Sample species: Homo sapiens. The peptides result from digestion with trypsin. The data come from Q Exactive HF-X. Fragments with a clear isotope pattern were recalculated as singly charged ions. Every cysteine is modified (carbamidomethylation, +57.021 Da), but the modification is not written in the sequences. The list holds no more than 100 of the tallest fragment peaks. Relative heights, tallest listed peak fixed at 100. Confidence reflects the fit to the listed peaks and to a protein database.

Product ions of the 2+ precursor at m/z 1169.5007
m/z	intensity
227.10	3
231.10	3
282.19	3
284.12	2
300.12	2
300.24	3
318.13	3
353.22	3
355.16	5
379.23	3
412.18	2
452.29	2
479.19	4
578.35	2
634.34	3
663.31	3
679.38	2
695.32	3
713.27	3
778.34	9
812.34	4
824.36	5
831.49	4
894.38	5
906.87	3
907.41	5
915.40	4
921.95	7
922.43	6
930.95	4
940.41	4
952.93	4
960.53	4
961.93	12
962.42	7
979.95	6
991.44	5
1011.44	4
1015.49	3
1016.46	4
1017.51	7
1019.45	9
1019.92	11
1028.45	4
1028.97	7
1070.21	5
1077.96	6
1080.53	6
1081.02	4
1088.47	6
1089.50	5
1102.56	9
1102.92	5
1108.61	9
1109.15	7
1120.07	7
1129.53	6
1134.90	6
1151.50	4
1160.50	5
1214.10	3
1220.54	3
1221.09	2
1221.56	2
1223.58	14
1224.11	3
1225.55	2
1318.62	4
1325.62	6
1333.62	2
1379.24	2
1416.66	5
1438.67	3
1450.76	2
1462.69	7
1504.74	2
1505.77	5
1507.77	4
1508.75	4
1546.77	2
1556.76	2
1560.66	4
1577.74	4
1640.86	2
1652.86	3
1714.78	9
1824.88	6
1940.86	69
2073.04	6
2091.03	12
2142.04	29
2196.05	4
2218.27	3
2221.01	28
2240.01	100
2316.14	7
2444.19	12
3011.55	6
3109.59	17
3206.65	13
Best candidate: IADPEHDHTGFLT(+79.97)EY(+79.97)VATR(+6.02) [confident, 99%]
Modified residues: phosphorylation on T13, phosphorylation on Y15 and a heavy SILAC label on R19; Bonds covered: 12 of 18; Organism: Homo sapiens; Residues the ladder does not order: I1-D3, P4-E5, T9-F11, T18-R19
Peak identities:
mz,ion
282.19,y2
353.22,y3
452.29,y4
695.32,y5
824.36,y6
1560.66,y12
906.87,y14++
1019.92,y16++
663.31,b6
778.34,b7
915.40,b8
1220.54,b11
1333.62,b12
1325.62,y11-H3PO4
1462.69,y12-H3PO4
1714.78,y14-H3PO4
1940.86,y16-H3PO4
1028.45,y17-H3PO4++
1416.66,b13-H3PO4
1160.50,parent-H2O++
284.12,int ADP
479.19,int DPEH